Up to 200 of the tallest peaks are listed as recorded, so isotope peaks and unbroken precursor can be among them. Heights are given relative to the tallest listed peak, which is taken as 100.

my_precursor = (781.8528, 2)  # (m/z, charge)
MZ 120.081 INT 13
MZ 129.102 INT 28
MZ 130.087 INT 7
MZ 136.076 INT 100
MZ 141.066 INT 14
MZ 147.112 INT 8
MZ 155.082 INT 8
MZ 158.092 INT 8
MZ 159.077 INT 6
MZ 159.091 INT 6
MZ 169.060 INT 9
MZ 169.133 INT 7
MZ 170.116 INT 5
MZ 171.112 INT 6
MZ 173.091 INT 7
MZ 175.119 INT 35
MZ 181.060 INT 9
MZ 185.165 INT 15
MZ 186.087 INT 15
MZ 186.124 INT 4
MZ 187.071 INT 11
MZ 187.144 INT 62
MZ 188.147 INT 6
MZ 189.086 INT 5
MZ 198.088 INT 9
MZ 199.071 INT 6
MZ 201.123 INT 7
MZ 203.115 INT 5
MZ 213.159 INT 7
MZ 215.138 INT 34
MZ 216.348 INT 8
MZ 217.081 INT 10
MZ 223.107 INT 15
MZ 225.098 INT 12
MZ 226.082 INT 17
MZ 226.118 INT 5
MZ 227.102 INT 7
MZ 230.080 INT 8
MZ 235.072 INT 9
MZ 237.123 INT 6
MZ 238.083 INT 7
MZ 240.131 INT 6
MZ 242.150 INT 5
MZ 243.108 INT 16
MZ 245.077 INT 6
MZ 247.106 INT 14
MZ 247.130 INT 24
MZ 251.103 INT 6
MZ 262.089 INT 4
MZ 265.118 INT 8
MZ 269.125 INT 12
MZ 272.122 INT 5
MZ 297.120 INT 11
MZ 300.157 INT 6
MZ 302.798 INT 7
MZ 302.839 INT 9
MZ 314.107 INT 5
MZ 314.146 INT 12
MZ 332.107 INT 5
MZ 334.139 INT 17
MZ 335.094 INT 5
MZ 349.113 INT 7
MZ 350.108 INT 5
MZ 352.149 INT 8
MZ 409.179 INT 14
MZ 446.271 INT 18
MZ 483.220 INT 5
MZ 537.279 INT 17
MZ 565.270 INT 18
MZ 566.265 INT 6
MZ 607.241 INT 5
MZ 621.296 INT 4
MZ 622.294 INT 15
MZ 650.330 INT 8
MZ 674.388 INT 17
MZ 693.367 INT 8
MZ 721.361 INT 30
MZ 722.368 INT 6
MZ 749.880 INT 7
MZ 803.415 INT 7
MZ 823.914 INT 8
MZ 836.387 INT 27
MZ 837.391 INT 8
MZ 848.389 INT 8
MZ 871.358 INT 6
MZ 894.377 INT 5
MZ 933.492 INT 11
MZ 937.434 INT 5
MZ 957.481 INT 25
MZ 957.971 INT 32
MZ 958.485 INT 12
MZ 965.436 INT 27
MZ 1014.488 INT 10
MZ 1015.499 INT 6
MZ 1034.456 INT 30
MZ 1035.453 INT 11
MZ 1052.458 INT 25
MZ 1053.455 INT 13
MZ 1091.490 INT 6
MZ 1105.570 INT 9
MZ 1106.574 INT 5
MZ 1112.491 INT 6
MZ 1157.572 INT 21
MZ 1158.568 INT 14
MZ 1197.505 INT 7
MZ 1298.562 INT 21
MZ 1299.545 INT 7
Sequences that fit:
#1 ADLQHGVDESYTLD (confidence 99%)
Elemental formula: C66H99N17O27 | Monoisotopic mass: 1561.6896 Da | Error: +0.9 ppm | Explained intensity: 36% | Cleavages seen: 9 of 13 | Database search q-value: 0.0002 | Measured neutral mass: 1561.691 Da | Termini: one end was not made by the enzyme | Residues whose order the peaks leave open: A1-D2, Q4-H5, Y11-T12, L13-D14
Assignments: 247.13 is y2; 187.07 is b2; 300.16 is b3; 565.27 is b5; 622.29 is b6; 721.36 is b7; 836.39 is b8; 965.44 is b9; 483.22 is b9++; 1052.46 is b10; 169.06 is b2-H2O; 1034.46 is b10-H2O; 1197.51 is b11-H2O; 1298.56 is b12-H2O; 1299.55 is b12-NH3; 159.08 is a2; 537.28 is a5; 693.37 is a7; 937.43 is a9; 272.12 is internal-GVD; 332.11 is internal-DES; 334.14 is internal-SYT-H2O; 352.15 is internal-SYT; 136.08 is Y immonium; 722.37 is b7 isotope; 837.39 is b8 isotope; 1035.45 is b10-H2O isotope; 1053.46 is b10 isotope

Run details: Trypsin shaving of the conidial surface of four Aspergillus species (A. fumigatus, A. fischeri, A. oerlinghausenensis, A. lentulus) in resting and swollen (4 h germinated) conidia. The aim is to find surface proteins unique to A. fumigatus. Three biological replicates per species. Conditions of this sample: material: conidial surface peptides (trypsin shaving); medium: potato dextrose agar. The digest was prepared with trypsin. Analysis was carried out on Q Exactive HF.